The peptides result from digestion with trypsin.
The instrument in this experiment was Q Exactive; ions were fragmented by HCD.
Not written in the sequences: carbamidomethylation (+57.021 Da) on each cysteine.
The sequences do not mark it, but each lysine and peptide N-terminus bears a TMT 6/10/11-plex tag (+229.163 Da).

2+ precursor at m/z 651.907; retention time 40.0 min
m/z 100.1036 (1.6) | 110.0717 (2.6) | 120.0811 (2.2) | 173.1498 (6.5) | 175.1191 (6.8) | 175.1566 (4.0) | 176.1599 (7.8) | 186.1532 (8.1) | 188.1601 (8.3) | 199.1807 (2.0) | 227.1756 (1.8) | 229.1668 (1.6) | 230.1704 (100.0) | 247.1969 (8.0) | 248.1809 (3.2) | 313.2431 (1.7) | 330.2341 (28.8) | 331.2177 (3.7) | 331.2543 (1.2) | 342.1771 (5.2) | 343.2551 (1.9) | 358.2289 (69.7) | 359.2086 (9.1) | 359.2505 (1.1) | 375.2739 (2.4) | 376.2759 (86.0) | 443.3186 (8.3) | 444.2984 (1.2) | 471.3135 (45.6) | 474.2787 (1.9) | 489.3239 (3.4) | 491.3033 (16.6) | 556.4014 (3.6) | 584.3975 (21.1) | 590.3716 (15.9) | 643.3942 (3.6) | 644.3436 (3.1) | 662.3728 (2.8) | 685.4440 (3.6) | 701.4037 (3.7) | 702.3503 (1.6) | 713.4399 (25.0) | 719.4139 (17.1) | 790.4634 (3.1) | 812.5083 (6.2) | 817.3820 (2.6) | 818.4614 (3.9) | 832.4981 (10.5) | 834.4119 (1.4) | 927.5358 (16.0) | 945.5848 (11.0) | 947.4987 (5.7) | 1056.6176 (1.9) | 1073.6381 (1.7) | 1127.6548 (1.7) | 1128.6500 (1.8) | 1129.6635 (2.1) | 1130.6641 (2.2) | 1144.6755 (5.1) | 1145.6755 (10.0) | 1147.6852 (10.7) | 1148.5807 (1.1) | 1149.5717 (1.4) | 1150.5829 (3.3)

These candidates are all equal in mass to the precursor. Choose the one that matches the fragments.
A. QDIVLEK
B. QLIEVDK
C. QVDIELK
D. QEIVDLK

Best fit: B

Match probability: 0.99
Fragment matches:
  199.1807 int(LI-CO)
  227.1756 int(LI)
  230.1704 intact tag
  330.2341 a1
  358.2289 b1
  359.2505 y1-NH3
  376.2759 y1
  443.3186 a2
  471.3135 b2
  474.2787 y2-NH3
  491.3033 y2
  556.4014 a3
  584.3975 b3
  590.3716 y3
  643.3942 precursor-NH3++
  685.4440 a4
  701.4037 y4-H2O
  713.4399 b4
  719.4139 y4
  812.5083 b5
  832.4981 y5
  927.5358 b6
  945.5848 y6